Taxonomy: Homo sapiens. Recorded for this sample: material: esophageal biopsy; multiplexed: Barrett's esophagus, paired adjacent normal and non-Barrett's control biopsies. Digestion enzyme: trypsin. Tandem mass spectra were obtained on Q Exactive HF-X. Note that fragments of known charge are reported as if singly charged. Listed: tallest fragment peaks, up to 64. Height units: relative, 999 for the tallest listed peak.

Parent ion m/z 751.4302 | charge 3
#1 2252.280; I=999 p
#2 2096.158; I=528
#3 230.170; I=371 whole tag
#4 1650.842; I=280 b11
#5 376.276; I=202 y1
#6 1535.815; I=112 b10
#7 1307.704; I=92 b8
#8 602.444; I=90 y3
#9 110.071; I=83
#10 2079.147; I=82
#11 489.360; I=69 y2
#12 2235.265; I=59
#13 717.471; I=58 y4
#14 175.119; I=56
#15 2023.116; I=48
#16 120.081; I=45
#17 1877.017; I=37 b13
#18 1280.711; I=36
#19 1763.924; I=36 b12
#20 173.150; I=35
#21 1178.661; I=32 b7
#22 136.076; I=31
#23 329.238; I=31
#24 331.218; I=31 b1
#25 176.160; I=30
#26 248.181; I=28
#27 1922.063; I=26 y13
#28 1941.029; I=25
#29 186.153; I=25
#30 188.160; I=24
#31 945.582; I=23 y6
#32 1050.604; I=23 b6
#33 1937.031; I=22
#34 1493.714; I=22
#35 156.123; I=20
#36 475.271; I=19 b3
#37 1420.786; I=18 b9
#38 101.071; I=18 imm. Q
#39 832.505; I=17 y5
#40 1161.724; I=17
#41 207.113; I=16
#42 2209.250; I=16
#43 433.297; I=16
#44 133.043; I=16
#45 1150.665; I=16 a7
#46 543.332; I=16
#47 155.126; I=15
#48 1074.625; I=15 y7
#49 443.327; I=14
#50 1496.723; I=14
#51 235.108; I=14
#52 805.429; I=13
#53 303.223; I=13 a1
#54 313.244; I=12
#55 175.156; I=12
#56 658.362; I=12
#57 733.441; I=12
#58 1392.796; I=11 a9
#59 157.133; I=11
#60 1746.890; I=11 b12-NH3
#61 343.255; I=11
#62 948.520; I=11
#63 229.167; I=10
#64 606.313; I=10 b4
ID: [TMT6plex]-TGSMSK[TMT6plex]QELDDILK[TMT6plex] (0.99)
PTMs: a TMT 6/10/11-plex tag on the N-terminus, a TMT 6/10/11-plex tag on K6 and a TMT 6/10/11-plex tag on K14; Chemical formula: C89[13C]12H173N20[15N]3O31S; Monoisotopic mass: 2251.2702 Da; Mass error: -0.6 ppm; Matched intensity: 64%; Bond coverage: 11 of 13; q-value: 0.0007; Measured neutral mass: 2251.269 Da; Order not fixed by the main ion series: G2-S3, S5-K6